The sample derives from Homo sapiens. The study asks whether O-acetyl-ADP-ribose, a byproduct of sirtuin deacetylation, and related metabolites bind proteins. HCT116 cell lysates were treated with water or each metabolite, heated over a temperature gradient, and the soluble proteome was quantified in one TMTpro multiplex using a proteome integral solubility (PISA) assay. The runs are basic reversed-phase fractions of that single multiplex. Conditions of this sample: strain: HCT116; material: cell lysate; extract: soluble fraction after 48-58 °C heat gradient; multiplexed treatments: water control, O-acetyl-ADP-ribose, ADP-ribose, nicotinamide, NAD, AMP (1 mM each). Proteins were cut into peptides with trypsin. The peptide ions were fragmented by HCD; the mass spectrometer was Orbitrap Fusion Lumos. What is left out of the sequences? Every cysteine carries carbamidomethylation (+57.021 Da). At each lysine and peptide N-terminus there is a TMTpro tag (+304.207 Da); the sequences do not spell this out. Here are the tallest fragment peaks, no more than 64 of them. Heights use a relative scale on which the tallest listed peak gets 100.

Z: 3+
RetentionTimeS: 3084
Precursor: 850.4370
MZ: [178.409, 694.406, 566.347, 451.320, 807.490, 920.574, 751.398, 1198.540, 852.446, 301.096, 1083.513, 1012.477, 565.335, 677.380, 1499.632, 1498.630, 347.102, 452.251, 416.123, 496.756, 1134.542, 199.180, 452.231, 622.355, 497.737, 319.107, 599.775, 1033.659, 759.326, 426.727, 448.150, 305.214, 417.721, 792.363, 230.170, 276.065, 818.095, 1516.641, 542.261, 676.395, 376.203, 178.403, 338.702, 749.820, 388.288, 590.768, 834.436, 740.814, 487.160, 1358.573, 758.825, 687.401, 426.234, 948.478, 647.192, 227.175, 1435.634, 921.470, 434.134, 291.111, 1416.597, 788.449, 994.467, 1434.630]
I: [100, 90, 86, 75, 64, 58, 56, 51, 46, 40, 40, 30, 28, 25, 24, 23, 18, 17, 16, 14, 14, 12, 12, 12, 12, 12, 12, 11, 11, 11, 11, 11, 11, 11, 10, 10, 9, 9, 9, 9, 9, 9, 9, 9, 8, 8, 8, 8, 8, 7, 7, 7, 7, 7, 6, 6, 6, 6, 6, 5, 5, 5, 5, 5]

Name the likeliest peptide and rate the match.
1. M(ox)LGETCADCGTILLQDK - near certain

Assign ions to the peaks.
199.180 -> int(IL-CO), 227.175 -> int(IL), 276.065 -> int(DC), 301.096 -> int(CGT-H2O), 305.214 -> cleaved tag, 319.107 -> int(CGT), 338.702 -> y3-H2O++, 347.102 -> int(CAD), 434.134 -> int(DCGT), 448.150 -> int(GETC), 451.320 -> y1+, 452.251 -> b1+, 565.335 -> b2+, 566.347 -> y2+, 622.355 -> b3+, 676.395 -> y3-H2O+, 677.380 -> y3-NH3+, 687.401 -> b4-CH4SO+, 694.406 -> y3+, 751.398 -> b4+, 788.449 -> b5-CH4SO+, 807.490 -> y4+, 834.436 -> b5-H2O+, 852.446 -> b5+, 920.574 -> y5+, 948.478 -> b6-CH4SO+, 994.467 -> b6-H2O+, 1012.477 -> b6+, 1033.659 -> y6+, 1083.513 -> b7+, 1134.542 -> b8-CH4SO+, 1198.540 -> b8+, 1358.573 -> b9+, 1498.630 -> b11-H2O+, 1499.632 -> b11-H2O+ M+1, 1516.641 -> b11+

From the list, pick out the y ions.
y1, y2, y3, y4, y5 and y6.